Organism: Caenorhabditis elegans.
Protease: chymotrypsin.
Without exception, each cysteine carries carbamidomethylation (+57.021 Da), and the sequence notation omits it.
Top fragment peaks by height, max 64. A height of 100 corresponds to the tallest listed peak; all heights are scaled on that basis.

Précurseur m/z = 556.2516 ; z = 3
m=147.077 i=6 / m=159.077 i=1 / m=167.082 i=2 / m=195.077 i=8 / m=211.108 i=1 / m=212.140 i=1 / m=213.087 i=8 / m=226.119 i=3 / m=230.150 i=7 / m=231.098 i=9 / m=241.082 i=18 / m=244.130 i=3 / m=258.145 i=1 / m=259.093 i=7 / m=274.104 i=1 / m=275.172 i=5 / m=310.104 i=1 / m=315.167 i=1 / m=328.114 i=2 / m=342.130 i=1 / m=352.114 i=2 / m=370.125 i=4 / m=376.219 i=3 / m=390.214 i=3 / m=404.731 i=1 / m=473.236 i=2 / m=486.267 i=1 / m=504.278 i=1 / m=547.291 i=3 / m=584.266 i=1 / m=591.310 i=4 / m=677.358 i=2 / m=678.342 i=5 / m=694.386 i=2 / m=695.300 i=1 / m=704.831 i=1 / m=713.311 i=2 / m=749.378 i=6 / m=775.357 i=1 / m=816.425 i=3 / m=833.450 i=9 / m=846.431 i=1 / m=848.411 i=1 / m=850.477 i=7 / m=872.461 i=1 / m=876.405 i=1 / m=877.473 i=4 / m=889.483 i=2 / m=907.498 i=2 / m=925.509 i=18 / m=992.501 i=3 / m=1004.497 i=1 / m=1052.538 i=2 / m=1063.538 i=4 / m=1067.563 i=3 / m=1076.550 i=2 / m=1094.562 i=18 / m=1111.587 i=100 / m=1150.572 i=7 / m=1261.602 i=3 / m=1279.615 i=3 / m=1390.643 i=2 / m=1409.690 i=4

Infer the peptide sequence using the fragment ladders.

Since the precursor at m/z 556.2516 has charge 3+, its neutral mass is 1665.733 Da.

y series (read from the C-terminus; start 19.018, water plus a proton):
y1 147.077: +128.059 = Q
y2 275.172: +128.095 = K
y3 376.219: +101.047 = T
y4 504.278: +128.059 = Q
y5 591.310: +87.032 = S
y6 678.342: +87.032 = S
y7 749.378: +71.036 = A
y8 877.473: +128.095 = K
y9 992.501: +115.028 = D
y10 1063.538: +71.037 = A
y11 1150.572: +87.034 = S
y12 1279.615: +129.043 = E
From the last y ion up to MH+: 387.13 = unidentified residues

Partial sequence: <387.13>ESADKASSQTKQ.

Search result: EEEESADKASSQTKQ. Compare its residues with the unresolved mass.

387.13: EEE, 387.128 by calculation
The peptide's calculated mass is 1665.733 Da.

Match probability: 0.99
Fragment annotation:
mz,ion
147.077,y1
231.098,a2
241.082,b2-H2O
244.130,y4-NH3++
258.145,y2-NH3
259.093,b2
274.104,SAD internal
275.172,y2
315.167,ADK internal
370.125,b3-H2O
376.219,y3
486.267,y4-H2O
504.278,y4
591.310,y5
678.342,y6
704.831,y13++
749.378,y7
877.473,y8
992.501,y9
1063.538,y10
1150.572,y11
1261.602,y12-H2O
1279.615,y12
1390.643,y13-H2O